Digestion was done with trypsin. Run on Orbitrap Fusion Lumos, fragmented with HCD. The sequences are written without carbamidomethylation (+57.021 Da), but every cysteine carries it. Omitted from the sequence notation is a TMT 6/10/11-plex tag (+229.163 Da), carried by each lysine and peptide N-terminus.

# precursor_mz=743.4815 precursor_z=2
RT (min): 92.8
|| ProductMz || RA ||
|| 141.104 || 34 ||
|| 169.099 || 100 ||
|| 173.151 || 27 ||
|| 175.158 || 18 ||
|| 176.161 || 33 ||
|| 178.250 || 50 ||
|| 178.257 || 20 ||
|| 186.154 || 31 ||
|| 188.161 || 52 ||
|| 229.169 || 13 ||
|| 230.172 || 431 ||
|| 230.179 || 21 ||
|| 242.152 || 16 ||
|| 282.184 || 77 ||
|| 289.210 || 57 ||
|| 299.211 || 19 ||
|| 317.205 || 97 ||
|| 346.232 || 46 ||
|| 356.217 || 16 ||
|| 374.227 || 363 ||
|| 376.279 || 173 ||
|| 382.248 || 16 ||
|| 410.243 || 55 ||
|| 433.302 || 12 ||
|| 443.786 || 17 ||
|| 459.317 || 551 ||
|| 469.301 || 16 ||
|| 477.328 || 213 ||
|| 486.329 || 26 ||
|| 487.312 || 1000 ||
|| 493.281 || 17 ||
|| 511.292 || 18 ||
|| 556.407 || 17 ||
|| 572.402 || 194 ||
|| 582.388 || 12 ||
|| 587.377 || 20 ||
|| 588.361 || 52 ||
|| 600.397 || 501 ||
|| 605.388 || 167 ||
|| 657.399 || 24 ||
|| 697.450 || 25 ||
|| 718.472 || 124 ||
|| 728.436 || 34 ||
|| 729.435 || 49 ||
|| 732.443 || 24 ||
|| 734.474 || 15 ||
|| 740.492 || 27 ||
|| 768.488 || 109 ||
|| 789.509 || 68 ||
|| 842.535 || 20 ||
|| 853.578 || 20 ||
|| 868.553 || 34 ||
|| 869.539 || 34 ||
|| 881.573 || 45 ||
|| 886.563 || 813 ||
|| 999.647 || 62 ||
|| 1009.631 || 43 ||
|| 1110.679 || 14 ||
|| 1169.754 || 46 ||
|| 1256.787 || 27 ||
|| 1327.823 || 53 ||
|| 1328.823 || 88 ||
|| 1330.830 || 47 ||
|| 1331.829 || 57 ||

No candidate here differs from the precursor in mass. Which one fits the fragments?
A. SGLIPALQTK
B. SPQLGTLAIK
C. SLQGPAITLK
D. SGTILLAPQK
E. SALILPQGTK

A (SGLIPALQTK). The counts of b and y ions that match are 18 for A, 4 for B, 4 for C, 6 for D and 6 for E.

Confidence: 0.99
Fragment ions:
| m/z | ion |
|---|---|
| 141.104 | internal PA-CO |
| 169.099 | internal PA |
| 230.172 | tag ion |
| 242.152 | internal LQ |
| 282.184 | internal IPA |
| 289.210 | a1 |
| 317.205 | b1 |
| 346.232 | a2 |
| 356.217 | b2-H2O |
| 374.227 | b2 |
| 376.279 | y1 |
| 410.243 | internal PALQ |
| 443.786 | y6++ |
| 459.317 | a3 |
| 469.301 | b3-H2O |
| 477.328 | y2 |
| 487.312 | b3 |
| 511.292 | internal PALQT |
| 572.402 | a4 |
| 582.388 | b4-H2O |
| 587.377 | y3-H2O |
| 588.361 | y3-NH3 |
| 600.397 | b4 |
| 605.388 | y3 |
| 697.450 | b5 |
| 718.472 | y4 |
| 734.474 | precursor-H2O++ |
| 740.492 | a6 |
| 768.488 | b6 |
| 789.509 | y5 |
| 853.578 | a7 |
| 868.553 | y6-H2O |
| 869.539 | y6-NH3 |
| 881.573 | b7 |
| 886.563 | y6 |
| 999.647 | y7 |
| 1009.631 | b8 |
| 1110.679 | b9 |
| 1169.754 | y9 |